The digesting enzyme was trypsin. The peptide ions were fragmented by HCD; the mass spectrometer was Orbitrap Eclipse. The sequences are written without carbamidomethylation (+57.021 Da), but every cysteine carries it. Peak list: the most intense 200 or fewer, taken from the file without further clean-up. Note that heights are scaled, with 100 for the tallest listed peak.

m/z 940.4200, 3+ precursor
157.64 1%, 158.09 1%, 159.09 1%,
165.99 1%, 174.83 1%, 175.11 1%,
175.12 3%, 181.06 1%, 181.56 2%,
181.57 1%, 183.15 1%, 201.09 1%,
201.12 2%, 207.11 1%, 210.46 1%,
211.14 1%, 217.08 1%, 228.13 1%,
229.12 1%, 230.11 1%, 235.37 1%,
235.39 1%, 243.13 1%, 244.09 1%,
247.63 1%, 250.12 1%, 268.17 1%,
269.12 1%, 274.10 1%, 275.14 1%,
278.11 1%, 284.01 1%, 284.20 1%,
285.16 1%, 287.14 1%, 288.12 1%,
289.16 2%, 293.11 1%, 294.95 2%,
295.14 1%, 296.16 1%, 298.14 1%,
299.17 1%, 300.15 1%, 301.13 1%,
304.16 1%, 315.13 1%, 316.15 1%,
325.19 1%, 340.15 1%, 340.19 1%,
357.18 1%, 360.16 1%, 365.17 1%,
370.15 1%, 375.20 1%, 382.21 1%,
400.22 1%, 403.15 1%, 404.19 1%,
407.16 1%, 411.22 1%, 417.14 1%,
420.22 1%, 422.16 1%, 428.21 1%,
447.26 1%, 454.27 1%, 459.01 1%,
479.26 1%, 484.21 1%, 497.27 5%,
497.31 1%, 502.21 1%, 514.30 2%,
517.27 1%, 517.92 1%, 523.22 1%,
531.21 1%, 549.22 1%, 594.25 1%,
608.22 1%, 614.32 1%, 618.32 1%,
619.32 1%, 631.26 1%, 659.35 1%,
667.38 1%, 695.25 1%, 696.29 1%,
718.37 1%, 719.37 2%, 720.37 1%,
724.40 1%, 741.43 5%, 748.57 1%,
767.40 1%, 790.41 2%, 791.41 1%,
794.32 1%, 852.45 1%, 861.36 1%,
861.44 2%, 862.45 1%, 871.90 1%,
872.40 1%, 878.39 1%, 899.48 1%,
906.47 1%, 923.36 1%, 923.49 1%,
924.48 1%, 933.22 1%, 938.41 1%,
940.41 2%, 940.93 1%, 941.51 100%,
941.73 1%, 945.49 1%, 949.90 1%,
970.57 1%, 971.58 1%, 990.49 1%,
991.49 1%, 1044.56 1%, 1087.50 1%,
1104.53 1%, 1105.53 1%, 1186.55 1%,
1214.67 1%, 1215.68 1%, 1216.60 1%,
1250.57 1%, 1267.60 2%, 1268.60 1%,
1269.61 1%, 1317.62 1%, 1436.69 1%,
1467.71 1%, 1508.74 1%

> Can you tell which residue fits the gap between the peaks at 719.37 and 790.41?
Delta = 71.04; match: alanine (A) (residue mass 71.04).

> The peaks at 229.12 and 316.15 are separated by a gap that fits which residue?
The two peaks differ by 87.03; this matches serine (S), residue mass 87.03.

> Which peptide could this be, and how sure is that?
1) DISEGEYEEWNSIYNEAATTLDNR (0.99)

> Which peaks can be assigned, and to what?
158.09  y_1-NH3
159.09  immonium W
175.12  y_1
201.12  a_2
229.12  b_2
274.10  SEG internal
289.16  y_2
298.14  b_3-H2O
315.13  NEA internal
316.15  b_3
403.15  SEGE internal
404.19  y_3
407.16  YNE internal
422.16  EYE internal
484.21  b_5-H2O
502.21  b_5
517.27  y_4
618.32  y_5
619.32  y_5 13C
631.26  b_6
719.37  y_6
720.37  y_6 13C
790.41  y_7
791.41  y_7 13C
794.32  b_7
861.44  y_8
862.45  y_8 13C
923.36  b_8
940.41  prec+++
990.49  y_9
991.49  y_9 13C
1087.50  y_10-NH3
1104.53  y_10
1105.53  y_10 13C
1250.57  y_11-NH3
1267.60  y_11
1268.60  y_11 13C
1269.61  y_11 13C2
1467.71  y_13

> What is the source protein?
Phospholipid-transporting ATPase DRS2 (DRS2, P39524), residues 763 to 786.

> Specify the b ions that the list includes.
b2, b3, b5, b6, b7 and b8.